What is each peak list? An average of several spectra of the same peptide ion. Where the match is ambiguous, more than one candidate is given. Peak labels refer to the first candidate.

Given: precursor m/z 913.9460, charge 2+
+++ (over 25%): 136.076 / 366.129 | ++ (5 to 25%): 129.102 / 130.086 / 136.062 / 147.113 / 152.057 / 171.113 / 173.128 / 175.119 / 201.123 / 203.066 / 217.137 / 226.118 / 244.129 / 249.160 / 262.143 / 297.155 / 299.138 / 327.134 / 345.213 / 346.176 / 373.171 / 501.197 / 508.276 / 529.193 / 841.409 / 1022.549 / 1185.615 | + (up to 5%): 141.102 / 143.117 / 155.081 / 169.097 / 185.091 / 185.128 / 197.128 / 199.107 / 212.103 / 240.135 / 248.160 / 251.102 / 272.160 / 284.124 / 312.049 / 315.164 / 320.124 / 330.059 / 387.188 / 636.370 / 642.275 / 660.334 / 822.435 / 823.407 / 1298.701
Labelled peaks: 147.113: y1 +K; 248.160: y2 +T; 345.213: y3 +P; 508.276: y4 +Y; 636.370: y5 +K; 822.435: y7 +AD; 1022.549: y9 +SL; 1185.615: y10 +Y; 1298.701: y11 +I; 203.066: b2 +SD; 366.129: b3 +Y; 529.193: b4 +Y; 642.275: b5 +I; 129.102: y1-H2O; 130.086: y1-NH3; 501.197: a4; 171.113: int PT-CO; 173.128: int SL-CO; 185.128: int LA; 199.107: int PT; 201.123: int SL; 244.129: int DK; 251.102: int YS; 272.160: int SLA; 299.138: int YY-CO; 315.164: int ADK; 327.134: int YY; 387.188: int SLAD; 136.076: Imm-Y
Best candidate: SDYYIYSLADKYPTK (confidence 99%)
Mods: none
Molecular formula: C86H123N17O27
Calculated monoisotopic mass: 1825.8774 Da
Residues whose order the peaks leave open: S1-D2, S7-L8, A9-D10

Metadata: The analysed material came from Escherichia coli. Dissociation method: HCD.